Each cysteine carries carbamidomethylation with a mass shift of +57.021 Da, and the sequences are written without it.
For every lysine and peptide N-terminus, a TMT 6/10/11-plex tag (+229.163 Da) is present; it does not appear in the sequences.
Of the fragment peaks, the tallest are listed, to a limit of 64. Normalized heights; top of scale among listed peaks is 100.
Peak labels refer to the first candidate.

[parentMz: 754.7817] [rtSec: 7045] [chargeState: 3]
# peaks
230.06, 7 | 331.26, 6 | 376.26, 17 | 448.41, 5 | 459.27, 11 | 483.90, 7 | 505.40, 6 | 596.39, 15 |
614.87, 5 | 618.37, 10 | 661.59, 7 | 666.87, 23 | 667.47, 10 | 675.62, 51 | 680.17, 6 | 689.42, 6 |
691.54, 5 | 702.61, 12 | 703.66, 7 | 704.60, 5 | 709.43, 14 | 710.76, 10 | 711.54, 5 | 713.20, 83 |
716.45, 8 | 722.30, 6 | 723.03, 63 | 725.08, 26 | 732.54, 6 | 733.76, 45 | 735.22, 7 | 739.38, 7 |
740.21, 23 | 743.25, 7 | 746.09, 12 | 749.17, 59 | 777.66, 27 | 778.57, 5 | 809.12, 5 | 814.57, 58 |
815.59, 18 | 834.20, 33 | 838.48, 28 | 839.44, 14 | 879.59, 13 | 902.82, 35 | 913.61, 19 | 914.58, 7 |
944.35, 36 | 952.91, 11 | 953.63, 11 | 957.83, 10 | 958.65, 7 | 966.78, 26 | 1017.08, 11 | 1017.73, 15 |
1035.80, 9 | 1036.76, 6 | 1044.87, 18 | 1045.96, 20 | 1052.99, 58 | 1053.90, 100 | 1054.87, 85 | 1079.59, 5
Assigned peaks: y11²⁺ = 713.20, precursor-H2O³⁺ = 749.17, y5 = 814.57, b10²⁺ = 675.62, b15²⁺ = 944.35, y14²⁺ = 902.82, y13²⁺ = 834.20, b5 = 838.48, y12²⁺ = 777.66, b11²⁺ = 725.08, y15²⁺ = 966.78, b10-NH3²⁺ or b10-H2O²⁺ = 666.87, y6 = 913.61, y5 13C = 815.59, y1 = 376.26, b3 = 596.39, b5 13C = 839.44, b4 = 709.43, b14²⁺ = 879.59, b2 = 459.27, y3 = 618.37, y15-H2O²⁺ = 957.83, y6 13C = 914.58, y2 = 505.40, b1 = 331.26, b8 = 1079.59, b4-H2O = 691.54
Putative peptide: TQHIEGAINRVPVLEK
Confidence in the match: firm
Modifications: only the fixed ones
Molecular formula: C95[13C]8H174N26[15N]2O28
Protein match: Sarcosine dehydrogenase, mitochondrial (Sardh, Q64380)
Location: 359-374
Termini: one end was not made by the enzyme

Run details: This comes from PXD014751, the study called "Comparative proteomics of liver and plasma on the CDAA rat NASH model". organism=Rattus norvegicus. Sample conditions: strain: Han Wistar (RjHan:WI); time: 12 weeks on diet; diet: CDAA and CSAA animals mixed in one TMT plex. Digestion of the proteins employed trypsin. The instrument was Orbitrap Fusion Lumos, and the fragmentation method was CID. Fragment tolerance: 0.5 m/z.